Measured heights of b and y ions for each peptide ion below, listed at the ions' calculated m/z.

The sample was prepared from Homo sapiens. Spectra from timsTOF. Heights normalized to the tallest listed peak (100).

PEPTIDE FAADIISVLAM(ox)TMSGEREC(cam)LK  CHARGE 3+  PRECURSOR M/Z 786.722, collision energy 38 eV
405.177 70 b4
518.261 59 b5
605.781 100 y10^2
631.345 52 b6
705.371 37 y5
714.818 33 y12^2
771.360 65 y13^2
891.435 49 y7
920.952 54 y16^2
1070.526 72 y19^2
1106.045 43 y20^2

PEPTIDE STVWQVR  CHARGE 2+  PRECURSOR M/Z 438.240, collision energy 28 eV
274.187 29 y2
402.246 23 y3
474.235 24 b4
588.325 99 y4
687.394 100 y5
788.441 39 y6

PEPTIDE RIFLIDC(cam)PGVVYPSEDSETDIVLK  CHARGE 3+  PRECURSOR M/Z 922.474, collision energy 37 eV
417.261 60 b3
472.349 27 y4
530.345 39 b4
536.784 87 b9^2
586.318 46 b10^2
635.852 21 b11^2
643.429 37 b5
666.830 43 y12^2
748.362 100 y13^2
758.456 35 b6
904.499 12 y8
918.487 12 b7
1019.526 15 y9
1072.561 14 b9
1148.568 32 y10
1171.629 25 b10
1253.612 26 b22^2
1270.698 15 b11
1310.154 25 b23^2
1332.653 9 y12
1495.716 5 y13
1594.785 9 y14

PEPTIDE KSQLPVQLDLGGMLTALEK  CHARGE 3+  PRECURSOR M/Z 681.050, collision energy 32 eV
457.277 94 b4
561.324 100 y5
618.851 69 b12^2
653.398 65 b6
674.408 82 y6
781.457 54 b7
862.470 34 y8
919.492 62 y9
1009.568 58 b9
1032.576 23 y10